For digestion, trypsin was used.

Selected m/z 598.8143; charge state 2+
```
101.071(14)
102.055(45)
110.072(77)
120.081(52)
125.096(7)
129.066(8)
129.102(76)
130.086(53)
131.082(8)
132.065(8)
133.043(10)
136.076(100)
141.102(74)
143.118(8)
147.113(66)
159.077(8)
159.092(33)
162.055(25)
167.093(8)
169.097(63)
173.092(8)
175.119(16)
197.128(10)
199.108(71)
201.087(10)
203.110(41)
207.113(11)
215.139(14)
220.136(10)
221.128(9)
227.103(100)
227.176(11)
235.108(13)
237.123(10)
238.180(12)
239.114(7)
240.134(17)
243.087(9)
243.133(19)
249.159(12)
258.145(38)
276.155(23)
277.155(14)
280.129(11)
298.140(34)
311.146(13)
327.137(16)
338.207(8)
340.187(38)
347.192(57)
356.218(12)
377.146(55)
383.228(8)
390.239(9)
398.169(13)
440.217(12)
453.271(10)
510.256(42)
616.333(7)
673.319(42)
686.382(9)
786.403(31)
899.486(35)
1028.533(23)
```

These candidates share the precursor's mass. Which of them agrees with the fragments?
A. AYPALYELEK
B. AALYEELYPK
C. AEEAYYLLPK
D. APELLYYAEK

Answer D: APELLYYAEK. Matches (b and y ions) = 3 for A, 1 for B, 2 for C and 10 for D.

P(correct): 99%
Identified fragments: 102.055 -> imm. E; 129.102 -> y1-H2O; 130.086 -> y1-NH3; 136.076 -> imm. Y; 141.102 -> a2; 147.113 -> y1; 169.097 -> b2; 173.092 -> internal AE-CO; 199.108 -> internal PE-CO; 201.087 -> internal AE; 207.113 -> internal YA-CO; 215.139 -> internal EL-CO; 227.103 -> internal PE; 227.176 -> internal LL; 235.108 -> internal YA; 243.133 -> internal EL; 249.159 -> internal LY-CO; 258.145 -> y2-H2O; 276.155 -> y2; 277.155 -> internal LY; 280.129 -> b3-H2O; 298.140 -> b3; 338.207 -> internal ELL-H2O; 340.187 -> internal PEL; 347.192 -> y3; 356.218 -> internal ELL; 390.239 -> internal LLY; 398.169 -> internal YYA; 440.217 -> internal LYY; 453.271 -> internal PELL; 510.256 -> y4; 616.333 -> internal PELLY; 673.319 -> y5; 786.403 -> y6; 899.486 -> y7; 1028.533 -> y8